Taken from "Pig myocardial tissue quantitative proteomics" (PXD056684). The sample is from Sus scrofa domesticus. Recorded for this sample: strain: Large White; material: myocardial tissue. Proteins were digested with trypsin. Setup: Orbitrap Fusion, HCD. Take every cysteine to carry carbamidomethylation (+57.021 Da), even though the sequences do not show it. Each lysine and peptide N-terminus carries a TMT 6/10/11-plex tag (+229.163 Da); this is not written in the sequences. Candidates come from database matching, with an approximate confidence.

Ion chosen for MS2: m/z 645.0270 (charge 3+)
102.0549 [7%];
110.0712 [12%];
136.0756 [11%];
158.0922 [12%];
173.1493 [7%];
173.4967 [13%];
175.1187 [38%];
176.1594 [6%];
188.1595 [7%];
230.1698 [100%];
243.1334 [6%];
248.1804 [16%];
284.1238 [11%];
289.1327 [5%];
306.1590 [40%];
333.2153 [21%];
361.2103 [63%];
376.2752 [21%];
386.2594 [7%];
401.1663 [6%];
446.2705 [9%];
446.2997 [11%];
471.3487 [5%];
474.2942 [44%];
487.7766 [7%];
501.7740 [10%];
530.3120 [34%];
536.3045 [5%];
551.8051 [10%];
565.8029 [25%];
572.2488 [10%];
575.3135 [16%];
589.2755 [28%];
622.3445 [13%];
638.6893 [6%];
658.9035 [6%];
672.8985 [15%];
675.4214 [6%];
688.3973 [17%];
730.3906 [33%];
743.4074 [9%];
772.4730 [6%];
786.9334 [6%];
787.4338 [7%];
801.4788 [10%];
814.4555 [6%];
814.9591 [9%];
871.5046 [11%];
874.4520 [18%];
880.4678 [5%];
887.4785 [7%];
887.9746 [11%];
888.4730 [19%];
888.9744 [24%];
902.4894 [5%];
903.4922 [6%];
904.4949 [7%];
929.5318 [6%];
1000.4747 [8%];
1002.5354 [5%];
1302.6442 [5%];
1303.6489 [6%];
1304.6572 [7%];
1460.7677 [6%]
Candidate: MIPTSDLKPGEMR (firm)
Elemental formula: C78[13C]8H147N19[15N]2O24S2; Theoretical neutral mass: 1932.0578 Da; Mass error: +0.7 ppm; Bonds covered: 6 of 12; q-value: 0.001; Precursor neutral mass: 1932.059 Da; Cleavage: one end was not made by the enzyme; Order not shown by the fragments: P3-D6, L7-K8, P9-E11
Peak labels:
y1+	175.1187
y2+	306.1590
y5+	589.2755
y7++	530.3120
y11++	730.3906
y12++	786.9334
b1+	361.2103
b2+	474.2942
b6+	874.4520
b8++	672.8985
b11++	814.4555
y1-NH3+	158.0922
y2-NH3+	289.1327
y5-NH3+	572.2488
a1+	333.2153
a2+	446.2997
internal-PGE	284.1238
internal-PTSD	401.1663
internal-LK	471.3487
internal-PTSDLK	871.5046
imm E	102.0549
cleaved tag	230.1698
y12++ isotope	787.4338
b11++ isotope	814.9591